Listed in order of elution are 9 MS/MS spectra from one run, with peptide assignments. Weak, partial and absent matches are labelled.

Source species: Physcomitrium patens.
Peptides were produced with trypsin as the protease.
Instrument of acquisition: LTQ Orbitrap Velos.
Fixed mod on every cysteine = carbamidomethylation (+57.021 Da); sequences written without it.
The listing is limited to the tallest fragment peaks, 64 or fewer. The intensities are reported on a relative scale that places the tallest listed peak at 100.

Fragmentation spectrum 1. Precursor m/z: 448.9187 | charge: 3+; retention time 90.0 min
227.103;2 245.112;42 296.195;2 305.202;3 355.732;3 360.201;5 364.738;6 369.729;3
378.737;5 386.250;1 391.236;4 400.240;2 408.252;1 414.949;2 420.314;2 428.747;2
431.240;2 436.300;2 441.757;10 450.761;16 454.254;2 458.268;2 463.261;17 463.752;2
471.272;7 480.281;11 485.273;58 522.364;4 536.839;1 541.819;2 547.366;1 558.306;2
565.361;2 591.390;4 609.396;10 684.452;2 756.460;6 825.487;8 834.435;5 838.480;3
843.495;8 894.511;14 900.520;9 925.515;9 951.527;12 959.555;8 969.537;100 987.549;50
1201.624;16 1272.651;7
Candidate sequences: no peptide assigned

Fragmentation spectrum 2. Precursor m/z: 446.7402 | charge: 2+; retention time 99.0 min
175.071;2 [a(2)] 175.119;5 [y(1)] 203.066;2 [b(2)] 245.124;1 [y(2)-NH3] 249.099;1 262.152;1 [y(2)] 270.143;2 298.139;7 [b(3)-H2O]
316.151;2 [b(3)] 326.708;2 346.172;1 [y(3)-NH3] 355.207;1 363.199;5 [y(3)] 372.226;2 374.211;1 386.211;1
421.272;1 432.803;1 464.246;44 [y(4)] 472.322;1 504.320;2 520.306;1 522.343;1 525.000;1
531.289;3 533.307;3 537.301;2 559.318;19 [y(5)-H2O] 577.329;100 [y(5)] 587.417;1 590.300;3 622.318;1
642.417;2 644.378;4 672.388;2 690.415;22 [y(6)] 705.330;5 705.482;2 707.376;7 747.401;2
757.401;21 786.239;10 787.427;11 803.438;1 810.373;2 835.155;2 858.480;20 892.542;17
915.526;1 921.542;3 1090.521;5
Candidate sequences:
1. DSILTTSR - 98%

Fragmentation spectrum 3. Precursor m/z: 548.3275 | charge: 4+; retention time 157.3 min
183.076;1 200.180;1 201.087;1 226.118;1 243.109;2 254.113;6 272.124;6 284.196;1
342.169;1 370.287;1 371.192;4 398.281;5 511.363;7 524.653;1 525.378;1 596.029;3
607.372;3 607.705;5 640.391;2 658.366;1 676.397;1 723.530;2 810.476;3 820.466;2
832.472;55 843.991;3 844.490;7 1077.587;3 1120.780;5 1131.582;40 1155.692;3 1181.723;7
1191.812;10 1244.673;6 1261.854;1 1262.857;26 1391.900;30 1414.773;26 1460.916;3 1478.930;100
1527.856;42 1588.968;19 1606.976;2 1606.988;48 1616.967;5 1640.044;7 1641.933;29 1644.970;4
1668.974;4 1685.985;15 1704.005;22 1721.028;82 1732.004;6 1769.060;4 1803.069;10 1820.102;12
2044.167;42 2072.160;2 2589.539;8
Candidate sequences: unassigned

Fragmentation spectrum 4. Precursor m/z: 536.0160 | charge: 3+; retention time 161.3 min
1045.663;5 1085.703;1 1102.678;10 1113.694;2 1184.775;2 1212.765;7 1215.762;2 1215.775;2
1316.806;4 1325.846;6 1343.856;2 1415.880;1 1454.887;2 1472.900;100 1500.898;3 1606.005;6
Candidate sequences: unknown

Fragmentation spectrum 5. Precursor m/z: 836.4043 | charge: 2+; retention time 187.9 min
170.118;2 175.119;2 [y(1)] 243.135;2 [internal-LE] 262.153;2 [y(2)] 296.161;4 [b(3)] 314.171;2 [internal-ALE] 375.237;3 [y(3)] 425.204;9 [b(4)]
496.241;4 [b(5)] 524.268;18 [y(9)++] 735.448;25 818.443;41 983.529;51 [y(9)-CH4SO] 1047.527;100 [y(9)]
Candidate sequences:
1. (pyro)-QALEAEPNNM(ox)TVLSR - 98%

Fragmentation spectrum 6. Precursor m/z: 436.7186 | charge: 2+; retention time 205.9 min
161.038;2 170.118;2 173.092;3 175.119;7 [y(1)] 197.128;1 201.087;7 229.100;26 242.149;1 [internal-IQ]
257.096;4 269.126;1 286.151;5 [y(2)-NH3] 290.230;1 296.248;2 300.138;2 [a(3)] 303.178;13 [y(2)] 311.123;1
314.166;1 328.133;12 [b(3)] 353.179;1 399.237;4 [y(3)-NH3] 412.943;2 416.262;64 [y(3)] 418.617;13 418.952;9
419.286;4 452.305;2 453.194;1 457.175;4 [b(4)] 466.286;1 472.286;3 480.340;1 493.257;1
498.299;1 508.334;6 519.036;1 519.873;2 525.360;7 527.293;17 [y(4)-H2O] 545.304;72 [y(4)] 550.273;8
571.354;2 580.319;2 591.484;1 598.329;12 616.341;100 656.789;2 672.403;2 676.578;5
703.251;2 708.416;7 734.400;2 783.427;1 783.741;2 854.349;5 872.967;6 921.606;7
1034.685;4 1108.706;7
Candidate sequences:
1. (ac)-MPGEIQR - 50%

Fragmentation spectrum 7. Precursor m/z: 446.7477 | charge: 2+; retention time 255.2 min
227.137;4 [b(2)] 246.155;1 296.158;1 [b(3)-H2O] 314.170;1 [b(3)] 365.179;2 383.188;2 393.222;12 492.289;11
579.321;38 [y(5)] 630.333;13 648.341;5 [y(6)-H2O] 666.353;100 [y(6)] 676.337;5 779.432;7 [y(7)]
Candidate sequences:
1. (ac)-ALSLFGSR - 80%

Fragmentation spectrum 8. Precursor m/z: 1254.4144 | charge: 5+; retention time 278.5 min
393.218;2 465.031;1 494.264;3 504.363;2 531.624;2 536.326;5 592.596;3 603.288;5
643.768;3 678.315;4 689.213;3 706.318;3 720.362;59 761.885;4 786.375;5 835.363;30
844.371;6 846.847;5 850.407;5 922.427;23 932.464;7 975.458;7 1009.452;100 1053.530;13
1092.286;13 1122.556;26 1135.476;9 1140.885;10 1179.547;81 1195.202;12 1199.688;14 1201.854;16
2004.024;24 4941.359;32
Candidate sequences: no reliable match

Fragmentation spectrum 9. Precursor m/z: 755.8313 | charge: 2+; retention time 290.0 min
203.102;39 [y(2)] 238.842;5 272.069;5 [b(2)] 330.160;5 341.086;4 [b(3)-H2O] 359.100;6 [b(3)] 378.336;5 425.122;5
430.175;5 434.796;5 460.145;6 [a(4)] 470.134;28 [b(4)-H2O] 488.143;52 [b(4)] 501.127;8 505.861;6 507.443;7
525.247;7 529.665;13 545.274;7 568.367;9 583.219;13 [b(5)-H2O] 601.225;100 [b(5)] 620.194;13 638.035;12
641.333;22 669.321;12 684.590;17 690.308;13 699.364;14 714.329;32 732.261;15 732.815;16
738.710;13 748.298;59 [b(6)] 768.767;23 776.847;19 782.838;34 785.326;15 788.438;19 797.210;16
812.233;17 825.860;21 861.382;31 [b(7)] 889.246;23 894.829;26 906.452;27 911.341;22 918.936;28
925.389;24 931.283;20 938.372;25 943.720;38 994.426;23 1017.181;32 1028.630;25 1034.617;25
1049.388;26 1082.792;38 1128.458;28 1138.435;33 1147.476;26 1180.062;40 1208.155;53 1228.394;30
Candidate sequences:
1. (pyro)-QCSELFLSCSIPS - 90%